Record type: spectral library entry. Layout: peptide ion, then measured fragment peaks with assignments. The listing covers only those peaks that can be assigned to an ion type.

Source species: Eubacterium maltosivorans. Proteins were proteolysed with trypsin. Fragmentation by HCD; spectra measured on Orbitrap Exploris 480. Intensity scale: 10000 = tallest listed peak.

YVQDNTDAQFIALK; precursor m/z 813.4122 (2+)
[235.144,10000] a2
[136.076,5703] imm. Y
[1235.625,4197] y11
[263.139,4189] b2
[591.388,3457] y5
[147.113,3308] y1
[331.233,3108] y3
[129.102,2590] y1-H2O
[101.071,2452] imm. Q
[790.471,2209] y7
[1120.593,2203] y10
Confidence: 99%

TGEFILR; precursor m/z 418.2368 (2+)
[548.356,10000] y4
[159.076,5483] b2
[734.415,5454] y6
[677.392,3975] y5
[401.285,3599] y3
Confidence: 99%

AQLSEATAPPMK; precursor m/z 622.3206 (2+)
[472.258,10000] y4
[200.103,7271] b2
[931.456,3892] y9
[1044.538,3655] y10
[183.076,2351] b2-NH3
[715.377,1658] y7
[844.424,1466] y8
[644.342,978] y6
[543.294,864] y5
[375.205,790] y3
[313.186,779] b3
[454.249,552] y4-H2O
[172.108,489] a2
[577.798,429] y11-H2O²⁺
[913.450,423] y9-H2O
[326.155,276] int PPM
[1026.534,271] y10-H2O
[278.156,242] y2
[296.159,234] b3-NH3
[400.214,215] b4
[826.406,203] y8-H2O
[147.112,184] y1
[511.255,178] b5-H2O
[217.082,170] int SE
Confidence: 99%